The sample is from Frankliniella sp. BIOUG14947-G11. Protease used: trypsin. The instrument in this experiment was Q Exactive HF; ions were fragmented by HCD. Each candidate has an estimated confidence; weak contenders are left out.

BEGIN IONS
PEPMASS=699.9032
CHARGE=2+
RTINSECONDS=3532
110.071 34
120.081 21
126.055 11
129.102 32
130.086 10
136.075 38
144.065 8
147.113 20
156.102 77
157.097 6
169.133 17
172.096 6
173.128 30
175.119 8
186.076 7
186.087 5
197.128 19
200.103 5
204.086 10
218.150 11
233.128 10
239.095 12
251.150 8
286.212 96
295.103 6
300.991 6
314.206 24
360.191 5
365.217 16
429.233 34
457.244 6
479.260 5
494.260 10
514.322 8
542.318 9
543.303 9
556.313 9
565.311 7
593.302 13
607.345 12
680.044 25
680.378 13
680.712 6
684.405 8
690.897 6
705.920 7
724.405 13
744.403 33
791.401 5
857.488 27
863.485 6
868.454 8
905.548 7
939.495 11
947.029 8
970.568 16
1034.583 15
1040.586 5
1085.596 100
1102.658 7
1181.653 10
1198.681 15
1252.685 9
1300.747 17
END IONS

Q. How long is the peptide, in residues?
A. Length: 11 residues.

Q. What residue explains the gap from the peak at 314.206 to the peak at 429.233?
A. Measured gap 115.027 versus residue mass 115.027: a match to aspartate (D).

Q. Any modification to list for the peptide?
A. Yes, the following: lactylation on K1.

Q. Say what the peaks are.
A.
y1 147.11
y2 218.15
y3 365.22
y4 494.26
y5 607.35
y6 744.40
y7 857.49
y8 970.57
y9 1085.60
y9^2+ 543.30
y10 1198.68
b2 314.21
b3 429.23
b4 542.32
b7 905.55
b8 1034.58
b9 1181.65
b10 1252.69
y1-H2O 129.10
y1-NH3 130.09
a1 173.13
a2 286.21
a4 514.32
prec-H2O^2+ 690.90
internal LH 251.15
internal DILH 479.26
Imm-H 110.07
Imm-F 120.08

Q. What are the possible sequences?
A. K[Lactyl]IDILHLEFAK
Posterior probability: 90%
Other possibilities: nothing close

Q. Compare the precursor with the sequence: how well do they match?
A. Theoretical m/z 699.9032; mass error 0.0 ppm.

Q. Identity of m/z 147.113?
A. The annotation at m/z 147.113 is y1, which stands for the last residue (K), charge 1+.

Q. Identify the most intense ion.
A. The ion observed at m/z 1085.596 is y9. It represents the last 9 residues (DILHLEFAK), charge 1+.

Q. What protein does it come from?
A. Alpha-actinin, sarcomeric (LOC113207941, A0A6J1SIE8, Frankliniella occidentalis), residues 511 to 521 (other genes whose proteins hold it: 1).